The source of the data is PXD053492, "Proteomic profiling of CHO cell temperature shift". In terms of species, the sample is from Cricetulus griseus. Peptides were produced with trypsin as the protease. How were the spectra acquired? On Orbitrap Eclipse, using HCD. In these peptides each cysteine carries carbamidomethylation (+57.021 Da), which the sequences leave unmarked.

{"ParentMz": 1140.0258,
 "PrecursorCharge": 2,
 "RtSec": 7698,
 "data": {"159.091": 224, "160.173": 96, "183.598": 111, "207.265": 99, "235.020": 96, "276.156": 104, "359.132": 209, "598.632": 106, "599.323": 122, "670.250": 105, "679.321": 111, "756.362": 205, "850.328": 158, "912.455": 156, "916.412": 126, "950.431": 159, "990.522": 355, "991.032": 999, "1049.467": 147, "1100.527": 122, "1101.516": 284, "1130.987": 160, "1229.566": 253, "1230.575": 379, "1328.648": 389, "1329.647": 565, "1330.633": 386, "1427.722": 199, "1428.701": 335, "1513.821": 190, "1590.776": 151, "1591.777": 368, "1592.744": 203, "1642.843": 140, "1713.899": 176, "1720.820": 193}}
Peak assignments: 1329.647 y12 13C, 1328.648 y12, 1230.575 y11 13C, 1229.566 y11, 756.362 y6, 1427.722 y13, 912.455 y8, 1590.776 y14, 1100.527 y10, 276.156 y2
Peptide: QSDAGTEYVVESTGVFTTMEK
Chance of being right: 0.90
Molecular formula: C97H151N23O38S
Calculated mass: 2278.0311 Da
Mass error: +2.6 ppm
Intensity explained: 31%
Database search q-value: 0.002
Species: Cricetulus griseus